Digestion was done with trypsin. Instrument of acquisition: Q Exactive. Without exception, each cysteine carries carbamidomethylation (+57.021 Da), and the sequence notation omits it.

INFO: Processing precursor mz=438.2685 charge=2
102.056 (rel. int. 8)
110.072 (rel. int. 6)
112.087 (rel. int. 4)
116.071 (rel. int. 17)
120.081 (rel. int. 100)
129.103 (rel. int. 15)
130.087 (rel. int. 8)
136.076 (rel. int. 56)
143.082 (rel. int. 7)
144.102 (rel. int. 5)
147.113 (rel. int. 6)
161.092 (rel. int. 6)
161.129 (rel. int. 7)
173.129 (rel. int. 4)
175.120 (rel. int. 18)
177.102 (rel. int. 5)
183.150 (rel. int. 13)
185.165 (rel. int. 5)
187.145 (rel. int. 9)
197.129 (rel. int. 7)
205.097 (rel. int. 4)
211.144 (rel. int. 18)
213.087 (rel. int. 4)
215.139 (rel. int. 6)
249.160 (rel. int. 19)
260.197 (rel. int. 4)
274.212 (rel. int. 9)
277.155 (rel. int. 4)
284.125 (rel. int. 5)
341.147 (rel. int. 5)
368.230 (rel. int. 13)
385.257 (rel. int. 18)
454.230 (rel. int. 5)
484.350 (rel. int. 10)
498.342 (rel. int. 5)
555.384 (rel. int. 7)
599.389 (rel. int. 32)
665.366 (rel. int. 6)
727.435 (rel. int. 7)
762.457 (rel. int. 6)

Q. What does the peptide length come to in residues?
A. 7 residues in total.

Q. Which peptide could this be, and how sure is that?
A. LYTIPLR
Confidence in the match: 99%

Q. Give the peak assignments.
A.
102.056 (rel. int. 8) ?
110.072 (rel. int. 6) ?
112.087 (rel. int. 4) R-17 immonium
116.071 (rel. int. 17) ?
120.081 (rel. int. 100) ?
129.103 (rel. int. 15) ?
130.087 (rel. int. 8) ?
136.076 (rel. int. 56) Y immonium
143.082 (rel. int. 7) ?
144.102 (rel. int. 5) ?
147.113 (rel. int. 6) ?
161.092 (rel. int. 6) ?
161.129 (rel. int. 7) ?
173.129 (rel. int. 4) ?
175.120 (rel. int. 18) y_1
177.102 (rel. int. 5) ?
183.150 (rel. int. 13) ?
185.165 (rel. int. 5) ?
187.145 (rel. int. 9) ?
197.129 (rel. int. 7) ?
205.097 (rel. int. 4) ?
211.144 (rel. int. 18) ?
213.087 (rel. int. 4) ?
215.139 (rel. int. 6) ?
249.160 (rel. int. 19) a_2
260.197 (rel. int. 4) ?
274.212 (rel. int. 9) ?
277.155 (rel. int. 4) b_2
284.125 (rel. int. 5) ?
341.147 (rel. int. 5) ?
368.230 (rel. int. 13) y_3-17
385.257 (rel. int. 18) y_3
454.230 (rel. int. 5) ?
484.350 (rel. int. 10) ?
498.342 (rel. int. 5) y_4
555.384 (rel. int. 7) ?
599.389 (rel. int. 32) y_5
665.366 (rel. int. 6) ?
727.435 (rel. int. 7) ?
762.457 (rel. int. 6) y_6